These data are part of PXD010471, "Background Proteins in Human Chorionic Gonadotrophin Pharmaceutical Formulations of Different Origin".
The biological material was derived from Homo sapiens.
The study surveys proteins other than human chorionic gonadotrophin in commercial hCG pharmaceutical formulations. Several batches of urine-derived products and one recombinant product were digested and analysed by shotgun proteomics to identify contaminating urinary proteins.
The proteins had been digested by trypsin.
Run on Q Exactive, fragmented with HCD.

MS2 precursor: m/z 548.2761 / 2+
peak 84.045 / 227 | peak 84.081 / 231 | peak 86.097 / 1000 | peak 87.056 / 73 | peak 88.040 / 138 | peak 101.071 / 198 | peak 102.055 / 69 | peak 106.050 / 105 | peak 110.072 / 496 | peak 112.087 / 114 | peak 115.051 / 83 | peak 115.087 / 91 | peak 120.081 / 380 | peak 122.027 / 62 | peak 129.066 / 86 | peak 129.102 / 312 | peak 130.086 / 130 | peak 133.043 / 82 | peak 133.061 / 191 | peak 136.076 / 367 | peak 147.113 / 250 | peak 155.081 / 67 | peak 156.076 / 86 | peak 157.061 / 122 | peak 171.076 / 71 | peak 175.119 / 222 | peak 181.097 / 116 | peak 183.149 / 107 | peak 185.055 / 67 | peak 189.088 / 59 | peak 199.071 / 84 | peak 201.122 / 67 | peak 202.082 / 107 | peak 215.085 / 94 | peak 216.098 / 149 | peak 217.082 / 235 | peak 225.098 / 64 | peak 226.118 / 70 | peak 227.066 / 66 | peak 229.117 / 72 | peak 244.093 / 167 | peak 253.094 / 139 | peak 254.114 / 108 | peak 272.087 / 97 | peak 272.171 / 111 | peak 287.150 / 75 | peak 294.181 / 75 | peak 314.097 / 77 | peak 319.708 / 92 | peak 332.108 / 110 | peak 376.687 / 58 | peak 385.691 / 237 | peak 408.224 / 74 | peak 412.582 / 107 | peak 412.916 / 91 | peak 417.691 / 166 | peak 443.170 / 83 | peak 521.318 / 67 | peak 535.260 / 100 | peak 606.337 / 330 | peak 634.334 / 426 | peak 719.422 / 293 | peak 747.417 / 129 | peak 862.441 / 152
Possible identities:
  FRSGSVIDQS | 0.99
Elemental formula: C46H74N14O17
Calculated mass: 1094.5356 Da
Explained intensity: 42%
Source protein: Uromodulin (UMOD, P07911)
Position in protein: 587-596
Taxon: Homo sapiens
Precursor neutral mass: 1094.538 Da
Order taken from the database: F1-S5
Annotated peaks: 106.05 y1, 535.26 b5, 634.33 b6, 747.42 b7, 862.44 b8, 88.04 y1-H2O, 216.10 y2-H2O, 217.08 y2-NH3, 332.11 y3-NH3, 287.15 b2-NH3, 606.34 a6, 719.42 a7, 84.05 imm. Q-NH3, 86.10 imm. L/I, 101.07 imm. Q, 112.09 imm. R-NH3, 120.08 imm. F